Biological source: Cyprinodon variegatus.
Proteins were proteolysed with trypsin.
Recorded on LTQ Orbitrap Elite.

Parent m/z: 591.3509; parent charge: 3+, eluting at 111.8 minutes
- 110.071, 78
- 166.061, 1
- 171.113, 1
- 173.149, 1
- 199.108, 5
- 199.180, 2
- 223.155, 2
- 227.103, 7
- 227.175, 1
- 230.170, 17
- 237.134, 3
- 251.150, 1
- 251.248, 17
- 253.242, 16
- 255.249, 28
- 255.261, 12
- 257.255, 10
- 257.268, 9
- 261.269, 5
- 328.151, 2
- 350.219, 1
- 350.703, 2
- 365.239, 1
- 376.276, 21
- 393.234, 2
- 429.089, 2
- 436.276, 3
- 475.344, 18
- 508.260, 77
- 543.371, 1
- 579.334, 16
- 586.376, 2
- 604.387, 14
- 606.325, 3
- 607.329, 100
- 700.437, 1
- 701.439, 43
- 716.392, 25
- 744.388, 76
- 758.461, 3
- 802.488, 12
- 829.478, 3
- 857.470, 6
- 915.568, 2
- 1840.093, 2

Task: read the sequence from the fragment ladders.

The precursor is at m/z 591.3509, its charge is 3+, and its neutral mass is 1771.031 Da.

Reading from the C-terminal end, the y series starts at water plus a proton (19.018):
y1 376.276: +357.258 = K(+229.16)
y2 475.344: +99.068 = V
y3 604.387: +129.043 = E
y4 701.439: +97.052 = P
y5 802.488: +101.049 = T
y6 915.568: +113.080 = L/I
How far from the last y ion to MH+? 856.47 = a stretch that the mass alone does not identify

With a proton (1.007) as the starting point, the b ladder from the N-terminus reads:
b1 393.234: +392.227 = Y with the terminal +229.16
b2 508.260: +115.026 = D
b3 607.329: +99.069 = V
b4 744.388: +137.059 = H
b5 857.470: +113.082 = L/I

Peptide match [+229.1629]-YDVHLITPEVK[+229.1629]; calc. mass 1771.029 Da. The steps do not tell L from I, so the letters chosen there are not shown by the ladders.

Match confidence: almost certain, 99%
Marked peaks: 376.276 = y1; 475.344 = y2; 604.387 = y3; 701.439 = y4; 802.488 = y5; 915.568 = y6; 393.234 = b1; 508.260 = b2; 607.329 = b3; 744.388 = b4; 857.470 = b5; 586.376 = y3-H2O; 365.239 = a1; 579.334 = a3; 716.392 = a4; 829.478 = a5; 171.113 = int(TP-CO); 199.108 = int(TP); 199.180 = int(LI-CO); 223.155 = int(HL-CO); 227.103 = int(PE); 227.175 = int(LI); 237.134 = int(VH); 251.150 = int(HL); 328.151 = int(TPE); 350.219 = int(VHL); 110.071 = imm H; 230.170 = cleaved tag